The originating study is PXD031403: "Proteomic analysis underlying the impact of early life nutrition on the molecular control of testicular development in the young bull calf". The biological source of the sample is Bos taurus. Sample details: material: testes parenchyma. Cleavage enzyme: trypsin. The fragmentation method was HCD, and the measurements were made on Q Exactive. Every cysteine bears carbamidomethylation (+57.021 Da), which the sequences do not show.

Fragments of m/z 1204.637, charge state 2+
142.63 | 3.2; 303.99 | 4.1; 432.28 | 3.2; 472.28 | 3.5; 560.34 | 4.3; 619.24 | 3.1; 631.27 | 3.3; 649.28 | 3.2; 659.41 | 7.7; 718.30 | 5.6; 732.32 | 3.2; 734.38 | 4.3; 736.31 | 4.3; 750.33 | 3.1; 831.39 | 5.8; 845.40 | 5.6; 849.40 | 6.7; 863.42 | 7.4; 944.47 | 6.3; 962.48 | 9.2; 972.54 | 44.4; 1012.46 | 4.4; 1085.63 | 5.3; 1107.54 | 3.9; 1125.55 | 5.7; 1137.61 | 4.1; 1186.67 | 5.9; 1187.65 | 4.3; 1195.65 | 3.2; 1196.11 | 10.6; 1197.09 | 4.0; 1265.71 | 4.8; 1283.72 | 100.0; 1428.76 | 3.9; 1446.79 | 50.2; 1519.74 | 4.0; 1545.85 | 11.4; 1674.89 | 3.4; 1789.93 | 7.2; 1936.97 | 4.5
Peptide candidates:
- LLSSAFDEVYPTLPTDVQTAIK, very strong, 99%
Modified residues: none
Chemical formula: C110H174N24O36
Explained intensity: 83%
Bonds covered: 12 of 21
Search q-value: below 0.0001
Taxon: Bos taurus
Precursor neutral mass: 2407.259 Da
Marked peaks: 1283.72 = y12, 1446.79 = y13, 972.54 = y9, 1545.85 = y14, 1196.11 = prec-NH3++, 962.48 = b9, 659.41 = y6, 863.42 = b8, 1789.93 = y16, 944.47 = b9-H2O, 1186.67 = y11, 1125.55 = b10, 845.40 = b8-H2O, 1085.63 = y10, 1265.71 = y12-H2O, 1936.97 = y17, 560.34 = y5, 734.38 = b7, 1107.54 = b10-H2O, 1428.76 = y13-H2O, 472.28 = b5, 1674.89 = y15, 1195.65 = prec-H2O++, 432.28 = y4